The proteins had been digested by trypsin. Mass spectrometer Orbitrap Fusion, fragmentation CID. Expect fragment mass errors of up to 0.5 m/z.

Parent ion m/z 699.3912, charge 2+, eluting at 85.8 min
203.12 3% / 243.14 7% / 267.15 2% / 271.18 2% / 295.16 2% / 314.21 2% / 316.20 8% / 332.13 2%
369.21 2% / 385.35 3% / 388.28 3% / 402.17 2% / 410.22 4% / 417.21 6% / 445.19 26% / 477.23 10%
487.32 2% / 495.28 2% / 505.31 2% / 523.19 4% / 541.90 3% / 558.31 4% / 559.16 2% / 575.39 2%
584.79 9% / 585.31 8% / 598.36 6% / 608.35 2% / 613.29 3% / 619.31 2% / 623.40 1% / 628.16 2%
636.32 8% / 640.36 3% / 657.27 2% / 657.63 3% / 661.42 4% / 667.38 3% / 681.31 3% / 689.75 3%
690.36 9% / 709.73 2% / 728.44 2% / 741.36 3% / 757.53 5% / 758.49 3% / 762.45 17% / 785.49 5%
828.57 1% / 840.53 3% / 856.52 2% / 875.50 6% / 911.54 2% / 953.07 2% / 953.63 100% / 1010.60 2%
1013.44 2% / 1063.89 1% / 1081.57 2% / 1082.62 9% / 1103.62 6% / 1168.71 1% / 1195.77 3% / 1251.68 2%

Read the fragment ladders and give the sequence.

Precursor neutral mass is 1396.768 Da (m/z 699.3912, charge state 2+).

The y series goes from the C-terminus, and its starting value is water plus a proton (19.018):
y? 388.28: +369.26 = a gap of unknown composition
y? 487.32: +99.04 = V
y? 558.31: +70.99 = A
y? 728.44: +170.13 = a gap that could be A + V, or G + L/I
y? 785.49: +57.05 = G
y? 856.52: +71.03 = A
y? 953.63: +97.11 = P
y? 1082.62: +128.99 = E
y? 1195.77: +113.15 = L/I
From the end of the y ladder to the whole peptide (MH+): 202.01 = a gap that could be A + M, or D + S, or T + T

b ions read from the N-terminal end; the starting point is a proton (1.007):
b2 203.12: +202.11 = a gap that could be A + M, or D + S, or T + T
b3 316.20: +113.08 = L/I
b4 445.19: +128.99 = E
b6 613.29: +168.10 = a gap that could be A + P
b? 741.36: +128.07 = a gap that could be K/Q, or A + G
b? 840.53: +99.17 = V
b? 1081.57: +241.04 = a gap that could be K/Q + L/I
b? 1251.68: +170.11 = a gap that could be A + V, or G + L/I
Final b -> MH+ less water: 128.08 = K/Q

Given the precursor mass, the b ion at 741.36 and the y ion at 728.44 break bonds that are 71.02 apart: A
Given the precursor mass, the b ion at 1081.57 and the y ion at 388.28 break bonds that are 71.07 apart: A

Partial sequence: <202.11>LEPAGAVAVA<170.11>(K/Q). L stands for leucine or isoleucine, which have the same mass.

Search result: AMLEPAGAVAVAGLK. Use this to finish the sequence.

202.11 = AM (calculated 202.078)
170.11 = GL (calculated 170.106)
Whole peptide: calculated 1396.775 Da, measured 1396.768.

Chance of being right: 99%
Peaks accounted for: 203.12 is b2+, 243.14 is y2-NH3+, 316.20 is b3+, 388.28 is y4+, 417.21 is a4+, 445.19 is b4+, 477.23 is y11++, 487.32 is y5+, 541.90 is y12++, 558.31 is y6+, 585.31 is a6+, 598.36 is y13++, 613.29 is b6+, 640.36 is y7-NH3+, 690.36 is precursor-H2O++, 728.44 is y8+, 741.36 is b8+, 785.49 is y9+, 840.53 is b9+, 856.52 is y10+, 953.63 is y11+, 1081.57 is b12+, 1082.62 is y12+, 1195.77 is y13+, 1251.68 is b14+